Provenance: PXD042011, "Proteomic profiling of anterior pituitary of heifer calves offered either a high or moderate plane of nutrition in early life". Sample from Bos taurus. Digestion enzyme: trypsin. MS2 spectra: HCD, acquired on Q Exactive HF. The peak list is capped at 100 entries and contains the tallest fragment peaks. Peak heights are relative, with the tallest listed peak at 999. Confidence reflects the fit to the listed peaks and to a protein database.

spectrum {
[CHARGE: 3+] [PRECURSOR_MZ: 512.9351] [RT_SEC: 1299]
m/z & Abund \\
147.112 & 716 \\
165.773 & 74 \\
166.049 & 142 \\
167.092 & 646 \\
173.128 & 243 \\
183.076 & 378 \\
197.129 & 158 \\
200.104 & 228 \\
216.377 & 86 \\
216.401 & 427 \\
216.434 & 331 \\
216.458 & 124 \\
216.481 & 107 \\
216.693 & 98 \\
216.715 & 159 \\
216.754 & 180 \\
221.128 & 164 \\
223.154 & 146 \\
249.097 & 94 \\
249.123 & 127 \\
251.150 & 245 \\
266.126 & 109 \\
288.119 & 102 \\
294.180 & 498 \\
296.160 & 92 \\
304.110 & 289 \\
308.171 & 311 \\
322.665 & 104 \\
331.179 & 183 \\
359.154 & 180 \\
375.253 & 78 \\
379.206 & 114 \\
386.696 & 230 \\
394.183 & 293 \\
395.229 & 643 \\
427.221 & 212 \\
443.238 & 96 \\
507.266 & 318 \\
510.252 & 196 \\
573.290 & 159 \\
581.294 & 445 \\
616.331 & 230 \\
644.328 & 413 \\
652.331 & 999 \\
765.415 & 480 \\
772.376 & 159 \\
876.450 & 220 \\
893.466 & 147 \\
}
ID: AQH[Carbamidomethyl]LHQLAADTFK (confidence 60%); alternatively [Carbamidomethyl]-AQHLHQLAADTFK (confidence 25%)
The peaks do not settle the modification site.
Precursor neutral mass: 1535.783 Da
Identified fragments under the best match: y1 at 147.112 | y2 at 294.180 | y3 at 395.229 | y4 at 510.252 | y5 at 581.294 | y6 at 652.331 | y7 at 765.415 | y8 at 893.466 | b2 at 200.104 | b3 at 394.183 | b4 at 507.266 | b5 at 644.328 | b5++ at 322.665 | b6 at 772.376 | b6++ at 386.696 | b7++ at 443.238 | y8-NH3 at 876.450 | b2-NH3 at 183.076 | a5 at 616.331 | internal TF-CO at 221.128 | internal LH-CO at 223.154 | internal TF at 249.123 | internal LH at 251.150 | internal HQ at 266.126 | internal ADT at 288.119 | internal H[Carbamidomethyl]L at 308.171 | internal AADT at 359.154 | internal LHQ at 379.206 | internal QH[Carbamidomethyl]LH at 573.290